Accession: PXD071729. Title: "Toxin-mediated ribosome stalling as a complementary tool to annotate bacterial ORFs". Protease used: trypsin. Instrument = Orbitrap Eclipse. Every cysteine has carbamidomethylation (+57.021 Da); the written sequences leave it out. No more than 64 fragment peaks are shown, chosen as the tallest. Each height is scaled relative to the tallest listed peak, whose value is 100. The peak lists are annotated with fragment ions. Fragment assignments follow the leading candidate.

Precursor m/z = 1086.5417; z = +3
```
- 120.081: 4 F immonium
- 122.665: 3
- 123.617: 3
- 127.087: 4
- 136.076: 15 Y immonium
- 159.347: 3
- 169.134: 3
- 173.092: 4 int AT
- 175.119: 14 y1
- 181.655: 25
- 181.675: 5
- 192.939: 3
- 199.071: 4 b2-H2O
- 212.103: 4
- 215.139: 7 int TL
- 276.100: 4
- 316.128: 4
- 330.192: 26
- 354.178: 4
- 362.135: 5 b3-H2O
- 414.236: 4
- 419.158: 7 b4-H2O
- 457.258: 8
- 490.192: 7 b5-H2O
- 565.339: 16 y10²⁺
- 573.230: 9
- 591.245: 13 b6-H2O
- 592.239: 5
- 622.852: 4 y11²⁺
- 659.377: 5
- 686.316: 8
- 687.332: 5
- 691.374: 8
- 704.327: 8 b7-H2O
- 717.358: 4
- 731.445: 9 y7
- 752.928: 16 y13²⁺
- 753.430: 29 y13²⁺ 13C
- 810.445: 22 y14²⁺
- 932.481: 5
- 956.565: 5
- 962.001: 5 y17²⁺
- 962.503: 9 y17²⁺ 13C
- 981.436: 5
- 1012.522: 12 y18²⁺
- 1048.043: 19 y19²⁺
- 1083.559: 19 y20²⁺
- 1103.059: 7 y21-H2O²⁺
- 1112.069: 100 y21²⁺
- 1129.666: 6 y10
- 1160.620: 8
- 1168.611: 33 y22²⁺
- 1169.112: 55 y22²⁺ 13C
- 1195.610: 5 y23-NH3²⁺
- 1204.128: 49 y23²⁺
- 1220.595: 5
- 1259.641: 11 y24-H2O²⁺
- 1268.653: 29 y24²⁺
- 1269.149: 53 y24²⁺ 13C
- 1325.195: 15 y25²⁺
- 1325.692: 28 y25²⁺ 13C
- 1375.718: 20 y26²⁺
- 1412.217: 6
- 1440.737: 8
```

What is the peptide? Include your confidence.
ESYGATLEAIGAATSTDDLFDRLETAGTLLR [99%]

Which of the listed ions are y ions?
y1, y7, y10, y11, y13, y14, y17, y18, y19, y20, y21, y22, y23, y24, y25 and y26.

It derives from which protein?
Uncharacterized protein Rv2000 (Rv2000, P9WLN7), residues 303 to 333.

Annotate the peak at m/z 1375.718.
Peak at m/z 1375.718, assigned y26²⁺: the last 26 residues (TLEAIGAATSTDDLFDRLETAGTLLR), charge 2+.

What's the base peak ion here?
It is y21²⁺ at m/z 1112.069: the last 21 residues (GAATSTDDLFDRLETAGTLLR), charge 2+.